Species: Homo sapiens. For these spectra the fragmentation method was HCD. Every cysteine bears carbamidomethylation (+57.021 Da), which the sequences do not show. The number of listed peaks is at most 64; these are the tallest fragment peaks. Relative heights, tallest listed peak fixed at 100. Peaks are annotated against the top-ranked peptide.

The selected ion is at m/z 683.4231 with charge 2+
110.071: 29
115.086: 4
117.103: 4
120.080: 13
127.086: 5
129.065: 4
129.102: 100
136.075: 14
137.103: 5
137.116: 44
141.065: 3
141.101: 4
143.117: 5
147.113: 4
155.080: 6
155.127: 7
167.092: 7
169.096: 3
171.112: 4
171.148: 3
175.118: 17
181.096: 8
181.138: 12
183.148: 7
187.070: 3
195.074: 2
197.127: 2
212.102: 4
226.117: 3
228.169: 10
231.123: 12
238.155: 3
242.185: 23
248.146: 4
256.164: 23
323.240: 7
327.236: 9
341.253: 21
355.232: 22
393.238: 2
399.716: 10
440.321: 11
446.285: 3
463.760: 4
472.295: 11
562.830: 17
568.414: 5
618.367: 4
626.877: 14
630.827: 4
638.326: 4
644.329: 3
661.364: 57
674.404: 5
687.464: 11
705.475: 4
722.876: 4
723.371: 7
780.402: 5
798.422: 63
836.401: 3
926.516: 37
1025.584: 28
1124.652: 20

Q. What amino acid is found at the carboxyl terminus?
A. R (arginine).

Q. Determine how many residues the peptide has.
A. Residues: 11.

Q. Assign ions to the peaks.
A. Imm-H 110.071, Imm-F 120.080, y1 175.118, int(KV) 228.169, b2 242.185, b3-H2O 323.240, int(KVV) 327.236, b3 341.253, y6++ 399.716, b4 440.321, y7++ 463.760, y9++ 562.830, b5 568.414, y10-NH3++ 618.367, y10++ 626.877, y5 661.364, b6-H2O 687.464, b6 705.475, y6 798.422, y7 926.516, y8 1025.584, y9 1124.652

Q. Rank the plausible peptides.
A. IKVVKHPIFER, probability 99%

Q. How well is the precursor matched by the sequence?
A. Referenced to the computed m/z of 683.4219, the error is +1.8 ppm.

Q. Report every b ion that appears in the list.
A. b2, b3, b4, b5 and b6.